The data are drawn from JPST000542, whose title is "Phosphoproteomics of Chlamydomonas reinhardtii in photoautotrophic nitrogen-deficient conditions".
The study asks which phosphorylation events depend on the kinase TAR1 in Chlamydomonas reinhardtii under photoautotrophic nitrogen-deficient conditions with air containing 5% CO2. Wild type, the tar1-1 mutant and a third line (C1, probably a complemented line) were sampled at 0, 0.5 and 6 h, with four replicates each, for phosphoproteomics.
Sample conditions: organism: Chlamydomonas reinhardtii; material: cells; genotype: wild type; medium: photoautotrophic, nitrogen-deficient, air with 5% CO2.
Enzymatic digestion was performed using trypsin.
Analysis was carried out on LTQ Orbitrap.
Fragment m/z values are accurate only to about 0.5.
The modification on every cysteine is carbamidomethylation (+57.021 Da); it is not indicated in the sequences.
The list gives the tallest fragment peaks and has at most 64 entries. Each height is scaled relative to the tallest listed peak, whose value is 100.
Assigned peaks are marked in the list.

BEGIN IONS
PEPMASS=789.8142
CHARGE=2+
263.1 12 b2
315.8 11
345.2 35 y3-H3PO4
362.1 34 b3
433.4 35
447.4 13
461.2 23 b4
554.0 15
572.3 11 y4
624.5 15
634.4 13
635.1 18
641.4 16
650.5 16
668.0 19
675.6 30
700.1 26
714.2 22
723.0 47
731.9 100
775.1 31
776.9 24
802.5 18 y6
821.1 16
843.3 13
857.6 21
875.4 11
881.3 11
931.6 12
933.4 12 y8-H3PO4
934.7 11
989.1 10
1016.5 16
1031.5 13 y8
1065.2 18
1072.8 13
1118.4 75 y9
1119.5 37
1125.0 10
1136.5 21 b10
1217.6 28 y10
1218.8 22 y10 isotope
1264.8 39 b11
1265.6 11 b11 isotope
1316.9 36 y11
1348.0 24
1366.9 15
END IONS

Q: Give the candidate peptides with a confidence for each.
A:
1) DM(ox)VVSTQTEEKS(ph)E, secure, 99%

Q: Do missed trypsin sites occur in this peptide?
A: Yes: after K11 (1 in all).